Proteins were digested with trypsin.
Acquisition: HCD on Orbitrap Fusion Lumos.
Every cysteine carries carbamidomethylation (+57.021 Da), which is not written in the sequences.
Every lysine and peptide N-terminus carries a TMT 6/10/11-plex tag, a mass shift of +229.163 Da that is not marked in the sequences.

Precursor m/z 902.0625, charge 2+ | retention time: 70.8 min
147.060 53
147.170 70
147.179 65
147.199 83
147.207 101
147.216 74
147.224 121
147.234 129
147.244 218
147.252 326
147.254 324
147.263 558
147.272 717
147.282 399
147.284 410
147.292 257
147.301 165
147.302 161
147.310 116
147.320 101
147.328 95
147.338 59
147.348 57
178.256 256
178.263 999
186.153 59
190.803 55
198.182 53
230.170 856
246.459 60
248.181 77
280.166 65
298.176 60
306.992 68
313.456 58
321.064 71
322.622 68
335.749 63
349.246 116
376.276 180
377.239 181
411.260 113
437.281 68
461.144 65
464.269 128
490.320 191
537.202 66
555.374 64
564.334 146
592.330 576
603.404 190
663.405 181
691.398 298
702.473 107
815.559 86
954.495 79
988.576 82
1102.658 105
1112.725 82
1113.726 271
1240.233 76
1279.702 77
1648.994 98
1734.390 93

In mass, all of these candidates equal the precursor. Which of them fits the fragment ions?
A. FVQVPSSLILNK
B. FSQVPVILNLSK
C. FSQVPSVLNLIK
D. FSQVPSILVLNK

D, sequence FSQVPSILVLNK. Ion matches (b and y): 4 for A, 6 for B, 6 for C and 11 for D.

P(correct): 0.99
Ion assignments:
376.28: y1+
490.32: y2+
603.40: y3+
702.47: y4+
815.56: y5+
1112.73: y8+
377.24: b1+
464.27: b2+
592.33: b3+
691.40: b4+
988.58: b7+
349.25: a1+
564.33: a3+
663.41: a4+
280.17: internal-PSI-H2O
298.18: internal-PSI
411.26: internal-PSIL
230.17: intact tag